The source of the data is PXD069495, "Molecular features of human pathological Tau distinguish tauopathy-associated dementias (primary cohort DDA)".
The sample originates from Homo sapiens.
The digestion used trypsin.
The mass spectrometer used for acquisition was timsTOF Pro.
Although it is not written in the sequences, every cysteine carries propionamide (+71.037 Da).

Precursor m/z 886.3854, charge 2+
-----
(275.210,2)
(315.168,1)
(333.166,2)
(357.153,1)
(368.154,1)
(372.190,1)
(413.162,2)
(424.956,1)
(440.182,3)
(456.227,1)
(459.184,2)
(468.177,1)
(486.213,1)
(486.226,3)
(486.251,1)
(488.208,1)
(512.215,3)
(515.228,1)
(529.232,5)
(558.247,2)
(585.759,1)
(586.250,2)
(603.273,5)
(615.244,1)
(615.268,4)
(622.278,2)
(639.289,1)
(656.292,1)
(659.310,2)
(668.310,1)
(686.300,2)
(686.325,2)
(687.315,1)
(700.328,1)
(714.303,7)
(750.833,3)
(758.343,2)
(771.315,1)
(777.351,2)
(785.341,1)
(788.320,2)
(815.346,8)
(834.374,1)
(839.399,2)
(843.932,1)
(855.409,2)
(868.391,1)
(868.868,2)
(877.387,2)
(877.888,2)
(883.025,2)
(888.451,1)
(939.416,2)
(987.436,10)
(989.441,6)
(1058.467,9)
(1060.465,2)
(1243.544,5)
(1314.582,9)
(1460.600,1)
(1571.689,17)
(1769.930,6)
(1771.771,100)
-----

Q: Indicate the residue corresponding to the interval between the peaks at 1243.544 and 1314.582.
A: The peaks are 71.038 apart, matching alanine (A) with residue mass 71.037.

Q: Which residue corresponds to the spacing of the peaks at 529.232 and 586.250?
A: Gap 57.018: glycine (G), residue mass 57.021.

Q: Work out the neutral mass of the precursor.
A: Computed: 1770.756 Da. Method: (m/z − 1.00728) × 2.

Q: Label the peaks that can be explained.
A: 486.23 y3 | 615.27 y4 | 686.30 y5 | 815.35 y6 | 987.44 y8 | 1058.47 y9 | 1243.54 y11 | 622.28 y11++ | 1314.58 y12 | 750.83 y14++ | 1571.69 y15 | 529.23 b6 | 586.25 b7 | 714.30 b8 | 785.34 b9 | 1460.60 b15 | 777.35 y15-H2O++ | 440.18 b5-H2O | 868.39 b10-H2O | 939.42 b11-H2O | 877.39 prec-H2O++ | 877.89 prec-NH3++ | 1771.77 prec | 372.19 int(QATA)

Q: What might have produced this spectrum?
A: AEAGEAGQATAEAECHR, 99%

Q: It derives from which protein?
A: Probable bifunctional dTTP/UTP pyrophosphatase/methyltransferase protein (ASMTL, O95671), residues 260 to 276.